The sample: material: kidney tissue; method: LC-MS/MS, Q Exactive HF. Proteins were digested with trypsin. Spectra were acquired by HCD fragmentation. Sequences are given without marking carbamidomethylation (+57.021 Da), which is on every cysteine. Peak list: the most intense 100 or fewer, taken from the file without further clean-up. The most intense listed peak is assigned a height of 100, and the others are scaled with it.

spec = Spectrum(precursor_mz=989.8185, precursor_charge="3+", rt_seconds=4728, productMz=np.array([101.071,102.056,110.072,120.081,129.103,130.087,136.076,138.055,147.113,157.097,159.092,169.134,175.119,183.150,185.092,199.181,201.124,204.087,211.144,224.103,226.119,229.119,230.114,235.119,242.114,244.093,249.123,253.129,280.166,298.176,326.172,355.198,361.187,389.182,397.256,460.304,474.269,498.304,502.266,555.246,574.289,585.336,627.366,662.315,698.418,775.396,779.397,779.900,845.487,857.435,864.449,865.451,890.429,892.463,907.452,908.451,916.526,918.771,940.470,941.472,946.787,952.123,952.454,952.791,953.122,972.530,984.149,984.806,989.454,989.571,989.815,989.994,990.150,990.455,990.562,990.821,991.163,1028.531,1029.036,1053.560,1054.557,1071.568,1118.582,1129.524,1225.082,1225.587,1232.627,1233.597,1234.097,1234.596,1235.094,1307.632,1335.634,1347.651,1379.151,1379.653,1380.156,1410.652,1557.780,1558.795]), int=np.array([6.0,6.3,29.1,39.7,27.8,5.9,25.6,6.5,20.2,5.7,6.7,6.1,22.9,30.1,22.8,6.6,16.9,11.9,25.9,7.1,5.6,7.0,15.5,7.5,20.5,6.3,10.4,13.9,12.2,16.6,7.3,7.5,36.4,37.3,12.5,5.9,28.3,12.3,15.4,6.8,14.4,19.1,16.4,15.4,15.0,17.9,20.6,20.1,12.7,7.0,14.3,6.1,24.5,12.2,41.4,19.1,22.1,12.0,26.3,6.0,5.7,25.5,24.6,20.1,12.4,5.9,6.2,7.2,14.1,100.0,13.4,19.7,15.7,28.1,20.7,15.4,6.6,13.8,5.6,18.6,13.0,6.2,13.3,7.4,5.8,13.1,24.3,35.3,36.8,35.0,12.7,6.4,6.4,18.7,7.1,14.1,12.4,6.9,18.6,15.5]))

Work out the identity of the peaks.
147.113  y1 +K
397.256  y3 +HL
498.304  y4 +T
585.336  y5 +S
698.418  y6 +L
845.487  y7 +F
916.526  y8 +A
1118.582  y10 +SD
1232.627  y11 +N
1347.651  y12 +D
1557.780  y14 +PL
779.397  y14++
1233.597  y22++
1335.634  y24++ +GF
1379.151  y25++ +S
952.123  y26+++ +P
211.144  b2 +IP
298.176  b3 +S
355.198  b4 +G
502.266  b5 +F
662.315  b12++
1410.652  b13 +S
129.103  y1-H2O
130.087  y1-NH3
1225.082  y22-NH3++
280.166  b3-H2O
183.150  a2
474.269  a5
984.149  prec-NH3+++
989.815  prec+++
224.103  int(PSG-H2O)
242.114  int(PSG)
326.172  int(PLD)
389.182  int(PSGF)
102.056  E immonium
110.072  H immonium
120.081  F immonium
779.900  y14++ iso1
952.454  y26+++ iso1
952.791  y26+++ iso2
953.122  y26+++ iso3
990.150  prec+++ iso1
1225.587  y22-NH3++ iso1
1234.097  y22++ iso1
1234.596  y22++ iso2
1235.094  y22++ iso3
1379.653  y25++ iso1
1380.156  y25++ iso2
1558.795  y14 iso1

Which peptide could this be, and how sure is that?
#1 IPSGFPIEDHETSPLDNSDAFLSTHLK - 0.99